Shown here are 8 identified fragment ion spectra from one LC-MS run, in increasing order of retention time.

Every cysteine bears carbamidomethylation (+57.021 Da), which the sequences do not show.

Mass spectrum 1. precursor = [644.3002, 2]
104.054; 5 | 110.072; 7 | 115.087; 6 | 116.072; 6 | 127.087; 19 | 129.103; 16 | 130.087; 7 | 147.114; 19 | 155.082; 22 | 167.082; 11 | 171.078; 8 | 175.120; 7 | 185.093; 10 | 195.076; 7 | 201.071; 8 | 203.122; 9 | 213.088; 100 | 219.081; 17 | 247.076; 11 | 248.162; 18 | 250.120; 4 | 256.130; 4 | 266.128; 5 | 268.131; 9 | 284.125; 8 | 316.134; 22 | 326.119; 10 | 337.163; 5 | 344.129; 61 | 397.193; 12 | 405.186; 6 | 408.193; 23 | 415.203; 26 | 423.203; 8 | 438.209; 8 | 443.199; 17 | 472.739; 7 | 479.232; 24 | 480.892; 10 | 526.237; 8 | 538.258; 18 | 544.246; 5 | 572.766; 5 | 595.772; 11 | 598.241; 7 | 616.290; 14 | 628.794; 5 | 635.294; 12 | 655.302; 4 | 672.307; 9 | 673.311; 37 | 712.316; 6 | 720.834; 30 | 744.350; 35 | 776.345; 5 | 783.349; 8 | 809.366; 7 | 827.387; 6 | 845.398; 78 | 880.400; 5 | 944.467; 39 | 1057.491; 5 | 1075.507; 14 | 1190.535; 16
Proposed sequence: PN(deam)MVTAGHACTK
Confidence: secure
Chemical formula: C52H86N16O18S2
Measured neutral mass: 1286.586 Da
Order not shown by the fragments: none
Matched peaks: 104.054 is imm M, 110.072 is imm H, 129.103 is y1-H2O, 130.087 is y1-NH3, 147.114 is y1, 185.093 is a2, 195.076 is b2-H2O, 213.088 is b2, 219.081 is int. N(deam)M-CO, 247.076 is int. N(deam)M, 248.162 is y2, 266.128 is int. AGH, 316.134 is a3, 326.119 is b3-H2O, 337.163 is y6++, 344.129 is b3, 405.186 is b8++, 408.193 is y3, 415.203 is a4, 423.203 is y8++, 443.199 is b4, 472.739 is y9++, 479.232 is y4, 526.237 is b5-H2O, 538.258 is y10++, 544.246 is b5, 595.772 is y11++, 616.290 is y5, 635.294 is prec-H2O++, 655.302 is y6-H2O, 672.307 is b7, 673.311 is y6, 744.350 is y7, 809.366 is b8, 827.387 is y8-H2O, 845.398 is y8, 880.400 is b9, 944.467 is y9, 1057.491 is y10-H2O, 1075.507 is y10, 1190.535 is y11

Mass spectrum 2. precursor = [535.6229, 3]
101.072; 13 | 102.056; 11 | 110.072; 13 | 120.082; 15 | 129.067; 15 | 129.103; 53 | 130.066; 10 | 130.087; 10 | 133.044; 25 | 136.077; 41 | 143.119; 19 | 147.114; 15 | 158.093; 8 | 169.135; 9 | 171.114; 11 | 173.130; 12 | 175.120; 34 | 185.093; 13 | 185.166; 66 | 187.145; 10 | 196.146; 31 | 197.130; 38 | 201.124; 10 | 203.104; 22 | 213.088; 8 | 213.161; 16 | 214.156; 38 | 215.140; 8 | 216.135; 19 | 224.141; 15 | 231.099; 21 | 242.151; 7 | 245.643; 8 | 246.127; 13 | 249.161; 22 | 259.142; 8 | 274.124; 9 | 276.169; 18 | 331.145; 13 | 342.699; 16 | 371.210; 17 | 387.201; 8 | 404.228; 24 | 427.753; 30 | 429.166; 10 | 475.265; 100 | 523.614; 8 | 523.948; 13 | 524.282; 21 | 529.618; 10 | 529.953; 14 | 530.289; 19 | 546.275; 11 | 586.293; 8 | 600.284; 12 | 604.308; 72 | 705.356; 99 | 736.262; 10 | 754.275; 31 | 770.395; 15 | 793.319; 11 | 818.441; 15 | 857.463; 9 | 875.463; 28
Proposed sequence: QISKCLGLTEAQTR
Confidence: secure
Chemical formula: C66H117N21O23S
Measured neutral mass: 1603.847 Da
Order not shown by the fragments: Q1-I2, S3-L6
Matched peaks: 101.072 is a1, 102.056 is imm E, 133.044 is imm C(cam), 143.119 is int. LG-CO, 158.093 is y1-NH3, 171.114 is int. LG, 173.130 is int. IS-CO, 175.120 is y1, 187.145 is int. LT-CO, 197.130 is int. LT-H2O, 201.124 is int. IS, 203.104 is int. TE-CO, 213.088 is int. TE-H2O, 214.156 is a2, 215.140 is int. LT, 216.135 is int. SK, 224.141 is b2-H2O, 231.099 is int. TE, 242.151 is b2, 246.127 is int. CL-CO, 259.142 is y2-NH3, 274.124 is int. CL, 276.169 is y2, 331.145 is int. CLG, 387.201 is y3-NH3, 404.228 is y3, 475.265 is y4, 529.618 is prec-H2O+++, 529.953 is prec-H2O+++ M+1, 530.289 is prec-H2O+++ M+2, 586.293 is y5-H2O, 600.284 is b5-NH3, 604.308 is y5, 705.356 is y6, 770.395 is b7-NH3, 818.441 is y7, 875.463 is y8

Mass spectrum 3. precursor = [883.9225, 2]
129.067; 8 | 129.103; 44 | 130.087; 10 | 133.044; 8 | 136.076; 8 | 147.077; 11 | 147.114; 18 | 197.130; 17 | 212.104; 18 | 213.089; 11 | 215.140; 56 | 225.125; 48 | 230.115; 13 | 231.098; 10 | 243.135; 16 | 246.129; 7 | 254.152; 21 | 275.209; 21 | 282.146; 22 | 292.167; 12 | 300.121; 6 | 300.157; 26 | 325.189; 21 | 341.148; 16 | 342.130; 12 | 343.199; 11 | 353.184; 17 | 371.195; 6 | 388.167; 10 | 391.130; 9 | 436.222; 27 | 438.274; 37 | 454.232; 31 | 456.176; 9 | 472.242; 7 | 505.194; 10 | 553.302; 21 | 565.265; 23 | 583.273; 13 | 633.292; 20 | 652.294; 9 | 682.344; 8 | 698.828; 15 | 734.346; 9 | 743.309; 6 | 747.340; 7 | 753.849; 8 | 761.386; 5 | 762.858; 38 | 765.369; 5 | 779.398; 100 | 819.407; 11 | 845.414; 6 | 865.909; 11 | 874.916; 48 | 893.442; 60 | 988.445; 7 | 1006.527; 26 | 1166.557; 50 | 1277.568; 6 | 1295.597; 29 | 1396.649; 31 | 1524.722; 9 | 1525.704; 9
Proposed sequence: ELGATECINPQ(deam)DYKK
Confidence: secure
Chemical formula: C75H119N19O28S
Measured neutral mass: 1765.830 Da
Order not shown by the fragments: none
Matched peaks: 129.067 is int. GA, 129.103 is y1-H2O, 130.087 is y1-NH3, 133.044 is imm C(cam), 136.076 is imm Y, 147.114 is y1, 212.104 is int. NP, 213.089 is int. TE-H2O, 215.140 is a2, 225.125 is b2-H2O, 230.115 is int. GAT, 231.098 is int. TE, 243.135 is b2, 275.209 is y2, 282.146 is b3-H2O, 292.167 is int. YK, 300.157 is b3, 325.189 is int. INP, 341.148 is int. NPQ(deam), 342.130 is int. PQ(deam)D, 343.199 is a4, 353.184 is b4-H2O, 371.195 is b4, 388.167 is int. CIN, 391.130 is int. TEC, 438.274 is y3, 454.232 is b5-H2O, 456.176 is int. NPQ(deam)D, 472.242 is b5, 505.194 is int. PQ(deam)DY, 553.302 is y4, 583.273 is b6-H2O, 633.292 is int. PQ(deam)DYK, 682.344 is y5, 698.828 is y11++, 734.346 is y12++, 743.309 is b7-H2O, 753.849 is y13-H2O++, 761.386 is y6-H2O, 762.858 is y13++, 779.398 is y6, 819.407 is y14++, 874.916 is prec-H2O++, 893.442 is y7, 988.445 is b9, 1006.527 is y8, 1166.557 is y9, 1295.597 is y10, 1396.649 is y11, 1524.722 is y13

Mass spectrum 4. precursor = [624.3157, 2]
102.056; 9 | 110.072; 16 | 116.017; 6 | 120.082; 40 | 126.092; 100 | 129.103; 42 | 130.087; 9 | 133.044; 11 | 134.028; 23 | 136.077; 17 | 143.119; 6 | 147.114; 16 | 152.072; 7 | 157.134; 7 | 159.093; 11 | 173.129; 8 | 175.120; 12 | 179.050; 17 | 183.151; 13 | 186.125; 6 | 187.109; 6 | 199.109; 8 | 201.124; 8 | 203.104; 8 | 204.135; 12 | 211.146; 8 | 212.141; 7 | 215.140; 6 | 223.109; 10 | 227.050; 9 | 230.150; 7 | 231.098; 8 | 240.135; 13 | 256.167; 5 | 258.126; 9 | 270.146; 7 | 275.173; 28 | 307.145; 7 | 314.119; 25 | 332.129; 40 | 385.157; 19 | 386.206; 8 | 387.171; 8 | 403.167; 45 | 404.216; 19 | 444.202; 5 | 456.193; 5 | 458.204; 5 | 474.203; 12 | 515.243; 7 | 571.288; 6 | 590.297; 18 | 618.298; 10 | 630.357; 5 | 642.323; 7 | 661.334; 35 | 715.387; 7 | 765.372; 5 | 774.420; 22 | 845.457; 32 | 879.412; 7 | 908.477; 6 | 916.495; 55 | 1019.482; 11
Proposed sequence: (carb)-CKAAIAWEAGK
Confidence: secure
Chemical formula: C54H86N16O16S
Measured neutral mass: 1246.617 Da
Order not shown by the fragments: C1-K2
Matched peaks: 102.056 is imm E, 129.103 is y1-H2O, 130.087 is y1-NH3, 133.044 is imm C(cam), 147.114 is y1, 159.093 is imm W, 186.125 is y2-H2O, 187.109 is y2-NH3, 204.135 is y2, 256.167 is int. AAI, 275.173 is y3, 386.206 is y4-H2O, 387.171 is int. AWE, 404.216 is y4, 458.204 is int. AWEA, 590.297 is y5, 661.334 is y6, 774.420 is y7, 845.457 is y8, 916.495 is y9

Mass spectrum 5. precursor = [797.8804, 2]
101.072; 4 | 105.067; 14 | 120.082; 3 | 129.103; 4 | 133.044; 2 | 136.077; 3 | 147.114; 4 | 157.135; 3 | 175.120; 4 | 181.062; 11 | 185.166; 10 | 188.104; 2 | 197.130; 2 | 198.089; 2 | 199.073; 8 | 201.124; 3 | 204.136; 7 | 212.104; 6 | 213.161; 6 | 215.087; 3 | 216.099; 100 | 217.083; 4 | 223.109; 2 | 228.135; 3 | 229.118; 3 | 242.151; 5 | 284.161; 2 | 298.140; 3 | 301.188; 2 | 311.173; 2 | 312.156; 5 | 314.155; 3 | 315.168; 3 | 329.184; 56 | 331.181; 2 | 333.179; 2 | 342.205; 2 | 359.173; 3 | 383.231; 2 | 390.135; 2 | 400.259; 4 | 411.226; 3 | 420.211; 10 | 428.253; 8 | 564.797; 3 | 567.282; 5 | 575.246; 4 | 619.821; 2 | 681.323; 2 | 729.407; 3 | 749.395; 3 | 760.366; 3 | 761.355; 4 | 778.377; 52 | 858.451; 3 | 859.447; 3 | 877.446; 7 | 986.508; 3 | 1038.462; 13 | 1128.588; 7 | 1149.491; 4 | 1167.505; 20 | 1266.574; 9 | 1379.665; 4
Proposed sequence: SQLVECVPN(deam)FSEGK
Confidence: secure
Chemical formula: C68H107N17O25S
Measured neutral mass: 1593.746 Da
Order not shown by the fragments: S1-Q2, C6-N9
Matched peaks: 101.072 is imm Q, 120.082 is imm F, 129.103 is y1-H2O, 133.044 is imm C(cam), 147.114 is y1, 185.166 is int. LV-CO, 188.104 is a2, 197.130 is int. VP, 198.089 is b2-H2O, 199.073 is b2-NH3, 201.124 is int. VE-CO, 204.136 is y2, 213.161 is int. LV, 216.099 is b2, 217.083 is int. SE, 229.118 is int. VE, 242.151 is int. QL, 301.188 is a3, 311.173 is b3-H2O, 312.156 is b3-NH3, 315.168 is y3-H2O, 329.184 is b3, 333.179 is y3, 342.205 is int. LVE, 400.259 is a4, 411.226 is b4-NH3, 420.211 is y4, 428.253 is b4, 567.282 is y5, 575.246 is y10-H2O++, 681.323 is y12-H2O++, 761.355 is y7-H2O, 1038.462 is y9, 1149.491 is y10-H2O, 1167.505 is y10, 1266.574 is y11, 1379.665 is y12

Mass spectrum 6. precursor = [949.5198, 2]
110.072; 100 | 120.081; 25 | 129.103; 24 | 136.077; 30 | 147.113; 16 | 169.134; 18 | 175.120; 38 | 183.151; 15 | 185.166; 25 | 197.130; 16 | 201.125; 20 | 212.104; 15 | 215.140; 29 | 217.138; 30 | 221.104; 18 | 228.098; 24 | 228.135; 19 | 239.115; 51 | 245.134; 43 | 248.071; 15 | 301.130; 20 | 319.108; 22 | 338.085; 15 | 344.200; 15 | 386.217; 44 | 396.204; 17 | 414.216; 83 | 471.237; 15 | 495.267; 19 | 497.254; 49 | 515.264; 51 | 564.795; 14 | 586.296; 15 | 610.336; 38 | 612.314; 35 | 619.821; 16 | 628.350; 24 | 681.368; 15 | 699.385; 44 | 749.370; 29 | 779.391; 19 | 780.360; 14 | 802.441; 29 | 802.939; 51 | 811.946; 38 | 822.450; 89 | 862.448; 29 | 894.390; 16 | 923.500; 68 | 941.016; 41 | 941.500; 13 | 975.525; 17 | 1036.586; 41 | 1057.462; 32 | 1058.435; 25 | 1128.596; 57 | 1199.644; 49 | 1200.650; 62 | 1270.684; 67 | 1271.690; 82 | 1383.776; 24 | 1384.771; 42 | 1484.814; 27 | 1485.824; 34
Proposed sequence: IYHTIAYLTPLPQ(deam)PNR
Confidence: probable
Chemical formula: C89H136N22O24
Measured neutral mass: 1897.025 Da
Order not shown by the fragments: I1-H3, P10-L11, P14-N15
Matched peaks: 110.072 is imm H, 136.077 is imm Y, 175.120 is y1, 197.130 is int. TI-H2O, 212.104 is int. PN, 215.140 is int. TI, 221.104 is int. HT-H2O, 239.115 is int. HT, 301.130 is int. YH, 386.217 is y3, 396.204 is b3-H2O, 414.216 is b3, 497.254 is b4-H2O, 515.264 is b4, 610.336 is b5-H2O, 612.314 is y5, 628.350 is b5, 699.385 is b6, 802.441 is y14-H2O++, 802.939 is y14-H2O++ M+1, 822.450 is y7, 862.448 is b7, 923.500 is y8, 1036.586 is y9, 1199.644 is y10, 1200.650 is y10 M+1, 1270.684 is y11, 1271.690 is y11 M+1, 1383.776 is b12, 1484.814 is y13, 1485.824 is y13 M+1

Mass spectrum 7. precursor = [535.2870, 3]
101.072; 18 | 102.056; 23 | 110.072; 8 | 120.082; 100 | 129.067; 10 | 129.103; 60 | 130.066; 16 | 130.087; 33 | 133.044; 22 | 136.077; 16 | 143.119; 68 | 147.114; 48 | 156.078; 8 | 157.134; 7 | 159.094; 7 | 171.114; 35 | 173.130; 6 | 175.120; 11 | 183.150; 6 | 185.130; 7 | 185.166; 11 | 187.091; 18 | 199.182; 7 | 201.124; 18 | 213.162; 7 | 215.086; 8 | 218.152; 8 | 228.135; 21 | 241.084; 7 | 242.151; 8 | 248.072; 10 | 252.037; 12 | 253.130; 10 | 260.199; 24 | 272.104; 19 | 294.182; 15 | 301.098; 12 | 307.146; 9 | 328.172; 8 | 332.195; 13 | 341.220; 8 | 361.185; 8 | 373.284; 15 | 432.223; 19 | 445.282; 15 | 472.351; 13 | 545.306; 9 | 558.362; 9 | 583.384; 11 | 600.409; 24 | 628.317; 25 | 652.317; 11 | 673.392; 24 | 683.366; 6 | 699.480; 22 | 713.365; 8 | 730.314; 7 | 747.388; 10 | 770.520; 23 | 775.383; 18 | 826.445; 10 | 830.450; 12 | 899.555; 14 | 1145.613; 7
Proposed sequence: AVASCSEEAVQVLLK
Confidence: secure
Chemical formula: C68H118N18O24S
Measured neutral mass: 1602.839 Da
Order not shown by the fragments: A1-V2, S4-E7
Matched peaks: 101.072 is imm Q, 102.056 is imm E, 129.103 is y1-H2O, 130.087 is y1-NH3, 133.044 is imm C(cam), 143.119 is a2, 147.114 is y1, 171.114 is b2, 242.151 is b3, 260.199 is y2, 341.220 is int. QVL, 373.284 is y3, 472.351 is y4, 583.384 is y5-NH3, 600.409 is y5, 699.480 is y6, 770.520 is y7, 899.555 is y8

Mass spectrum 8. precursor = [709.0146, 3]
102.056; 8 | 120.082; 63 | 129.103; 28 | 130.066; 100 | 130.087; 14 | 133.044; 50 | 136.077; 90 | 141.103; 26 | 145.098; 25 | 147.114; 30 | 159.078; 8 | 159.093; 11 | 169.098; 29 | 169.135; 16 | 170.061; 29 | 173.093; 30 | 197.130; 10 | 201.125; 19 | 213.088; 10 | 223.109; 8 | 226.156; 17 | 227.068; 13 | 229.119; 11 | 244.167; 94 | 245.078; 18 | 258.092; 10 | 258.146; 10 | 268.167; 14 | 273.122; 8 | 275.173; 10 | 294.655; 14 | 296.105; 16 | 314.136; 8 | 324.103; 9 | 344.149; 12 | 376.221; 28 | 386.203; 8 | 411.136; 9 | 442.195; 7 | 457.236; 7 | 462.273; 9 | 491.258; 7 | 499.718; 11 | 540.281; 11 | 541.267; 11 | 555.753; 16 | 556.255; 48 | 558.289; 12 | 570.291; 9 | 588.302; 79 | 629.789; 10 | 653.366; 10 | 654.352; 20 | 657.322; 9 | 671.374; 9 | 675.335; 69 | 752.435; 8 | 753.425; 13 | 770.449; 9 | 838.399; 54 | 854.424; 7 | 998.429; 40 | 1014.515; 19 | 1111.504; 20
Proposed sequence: TAIGNTLVQ(deam)DICYSPDTQK
Confidence: secure
Chemical formula: C90H145N23O34S
Measured neutral mass: 2124.022 Da
Order not shown by the fragments: T1-A2, I3-T6, Q9-D10, P15-D16
Matched peaks: 129.103 is y1-H2O, 130.087 is y1-NH3, 133.044 is imm C(cam), 136.077 is imm Y, 145.098 is a2, 147.114 is y1, 173.093 is b2, 201.125 is int. VQ(deam)-CO, 213.088 is int. PD, 229.119 is int. VQ(deam), 245.078 is int. Q(deam)D, 258.146 is y2-NH3, 268.167 is b3-H2O, 273.122 is int. GNT, 275.173 is y2, 294.655 is y5++, 296.105 is int. CY-CO, 314.136 is int. PDT, 324.103 is int. CY, 344.149 is int. VQ(deam)D, 376.221 is y3, 386.203 is int. IGNT, 411.136 is int. CYS, 442.195 is int. PDTQ, 499.718 is y8++, 540.281 is b6-H2O, 541.267 is b6-NH3, 556.255 is y9++, 558.289 is b6, 570.291 is y5-H2O, 588.302 is y5, 653.366 is b7-H2O, 654.352 is b7-NH3, 657.322 is y6-H2O, 671.374 is b7, 675.335 is y6, 752.435 is b8-H2O, 753.425 is b8-NH3, 770.449 is b8, 838.399 is y7, 998.429 is y8, 1014.515 is b10, 1111.504 is y9

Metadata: Species sampled: Homo sapiens. The sample: method: Q Exactive, LC-MS/MS. The sample was digested using trypsin. Ions fragmented via HCD.